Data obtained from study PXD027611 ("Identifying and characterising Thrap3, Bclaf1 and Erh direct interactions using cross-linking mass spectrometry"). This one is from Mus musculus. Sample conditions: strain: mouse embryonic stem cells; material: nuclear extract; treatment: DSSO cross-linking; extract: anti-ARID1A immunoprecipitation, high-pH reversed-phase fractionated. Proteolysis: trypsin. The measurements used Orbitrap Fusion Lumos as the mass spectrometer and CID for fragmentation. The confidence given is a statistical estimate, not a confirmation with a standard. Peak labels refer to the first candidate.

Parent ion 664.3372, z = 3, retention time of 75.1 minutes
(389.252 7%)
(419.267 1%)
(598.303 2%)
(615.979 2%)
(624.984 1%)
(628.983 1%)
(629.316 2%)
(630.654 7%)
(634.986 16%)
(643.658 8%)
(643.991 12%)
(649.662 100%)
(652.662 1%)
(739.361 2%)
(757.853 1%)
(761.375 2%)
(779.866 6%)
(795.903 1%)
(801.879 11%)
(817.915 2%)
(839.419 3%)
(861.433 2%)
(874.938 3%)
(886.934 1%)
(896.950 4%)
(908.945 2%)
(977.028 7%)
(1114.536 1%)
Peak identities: 389.252: y3 | 761.375: y14²⁺ | 817.915: y15²⁺ | 861.433: y16²⁺ | 896.950: y17²⁺ | 598.303: y17³⁺ | 630.654: y18³⁺ | 739.361: b8-NH3
Ranking:
  TPASINATPANINLADLTR with a calcium ion in place of two protons (+37.947 Da); the site is not settled (tentative)
Observed mass: 1989.990 Da